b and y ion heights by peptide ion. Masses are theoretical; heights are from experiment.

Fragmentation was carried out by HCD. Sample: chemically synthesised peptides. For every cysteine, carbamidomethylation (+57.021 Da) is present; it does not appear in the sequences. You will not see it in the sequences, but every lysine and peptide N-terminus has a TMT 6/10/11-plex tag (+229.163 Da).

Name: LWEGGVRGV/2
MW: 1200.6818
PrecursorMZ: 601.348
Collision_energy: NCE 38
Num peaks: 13
118.0863 3 y1
175.1077 11 y2
331.2088 3 y3
343.2543 100 b1
514.2980 20 b7++
529.3336 15 b2
544.3202 31 y6
658.3762 19 b3
673.3628 10 y7
715.3976 7 b4
772.4191 27 b5
859.4421 29 y8
871.4875 15 b6

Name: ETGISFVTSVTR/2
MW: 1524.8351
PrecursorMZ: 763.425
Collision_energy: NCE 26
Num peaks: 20
175.1190 62 y1
276.1666 9 y2
359.2128 95 b1
460.2605 40 b2
462.2671 12 y4
517.2819 18 b3
563.3148 18 y5
630.3660 55 b4
662.3832 13 y6
717.3980 20 b5
809.4516 17 y7
864.4664 35 b6
896.4836 53 y8
963.5349 41 b7
1009.5677 12 y9
1064.5825 29 b8
1066.5891 59 y10
1151.6146 15 b9
1167.6368 100 y11
1351.7307 41 b11

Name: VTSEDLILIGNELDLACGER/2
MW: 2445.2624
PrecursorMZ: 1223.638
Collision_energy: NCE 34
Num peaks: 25
175.1190 17 y1
329.2386 48 b1
361.1830 9 y3
430.2863 18 b2
517.3184 13 b3
521.2137 9 y4
592.2508 14 y5
646.3609 19 b4
705.3348 100 y6
761.3879 92 b5
820.3618 7 y7
874.4719 70 b6
933.4459 17 y8
987.5560 82 b7
1062.4884 5 y9
1100.6400 70 b8
1176.5314 6 y10
1213.7241 39 b9
1233.5529 74 y11
1346.6368 37 y12
1459.7209 37 y13
1572.8051 16 y14
1685.8890 18 y15
1741.9421 11 b14
1800.9160 7 y16

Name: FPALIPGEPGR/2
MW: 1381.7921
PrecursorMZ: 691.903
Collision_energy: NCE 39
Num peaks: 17
175.1190 21 y1
232.1404 1 y2
329.1932 94 y3
377.2386 100 b1
458.2358 1 y4
474.2914 4 b2
515.2573 2 y5
545.3285 16 b3
612.3100 39 y6
658.4125 34 b4
725.3940 7 y7
771.4966 24 b5
838.4781 5 y8
909.5153 5 y9
925.5709 1 b7
1006.5680 68 y10
1054.6134 5 b8

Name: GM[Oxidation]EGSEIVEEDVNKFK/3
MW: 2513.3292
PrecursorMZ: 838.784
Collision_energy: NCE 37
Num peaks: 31
287.1917 19 b1
376.2757 55 y1
434.2271 4 b2
440.8047 15 y3++
497.8261 23 y4++
523.3442 45 y2
547.3604 100 y5++
563.2697 6 b3
604.8738 19 y6++
620.2911 4 b4
669.3951 19 y7++
707.3232 4 b5
733.9164 13 y8++
783.4506 15 y9++
836.3657 21 b6
839.9926 9 y10++
880.6021 11 y3
904.5139 6 y11++
948.0300 4 y12++
949.4498 11 b7
976.5406 11 y13++
994.6450 19 y4
1041.0620 6 y14++
1048.5182 4 b8
1093.7134 9 y5
1114.5797 4 y15++
1208.7404 9 y6
1337.7830 6 y7
1421.6304 2 b11
1466.8256 9 y8
1565.8939 6 y9

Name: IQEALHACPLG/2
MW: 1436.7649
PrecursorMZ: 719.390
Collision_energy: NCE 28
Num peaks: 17
189.1234 2 y2
286.1761 35 y3
343.2543 2 b1
446.2068 17 y4
461.2714 21 b6++
496.7899 22 b7++
517.2439 2 y5
576.8053 100 b8++
600.3555 3 b3
625.3317 6 b9++
654.3028 4 y6
671.3926 5 b4
681.8737 35 b10++
784.4766 16 b5
921.5355 13 b6
992.5726 14 b7
1152.6033 13 b8

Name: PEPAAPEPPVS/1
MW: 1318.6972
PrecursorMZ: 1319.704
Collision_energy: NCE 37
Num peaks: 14
205.1183 1 y2
302.1711 16 y3
327.2230 3 b1
399.2238 78 y4
456.2656 100 b2
553.3184 24 b3
624.3555 100 b4
625.3192 3 y6
695.3926 81 b5
696.3563 1 y7
792.4453 8 b6
864.4462 2 y9
921.4879 36 b7
1018.5406 3 b8

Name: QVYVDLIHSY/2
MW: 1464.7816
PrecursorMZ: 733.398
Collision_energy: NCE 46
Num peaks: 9
182.0812 3 y1
269.1132 2 y2
358.2288 50 b1
406.1721 4 y3
457.2972 48 b2
620.3605 40 b3
719.4290 12 b4
834.4559 100 b5
947.5400 8 b6

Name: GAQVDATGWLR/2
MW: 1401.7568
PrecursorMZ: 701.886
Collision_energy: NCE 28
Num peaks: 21
175.1190 32 y1
287.1917 9 b1
288.2030 4 y2
358.2288 10 b2
474.2823 3 y3
486.2874 12 b3
531.3038 3 y4
558.7935 2 y10++
585.3558 10 b4
632.3515 4 y5
700.3827 100 b5
703.3886 97 y6
771.4199 8 b6
818.4155 8 y7
872.4675 8 b7
917.4839 4 y8
929.4890 18 b8
1045.5425 6 y9
1115.5682 8 b9
1116.5796 4 y10
1228.6523 7 b10

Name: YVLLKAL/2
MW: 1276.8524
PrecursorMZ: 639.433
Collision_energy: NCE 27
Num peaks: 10
393.2336 100 b1
492.3019 88 b2
538.3676 27 b5++
560.3969 75 y3
573.8862 21 b6++
605.3860 55 b3
673.4810 47 y4
718.4701 34 b4
786.5651 43 y5
885.6335 37 y6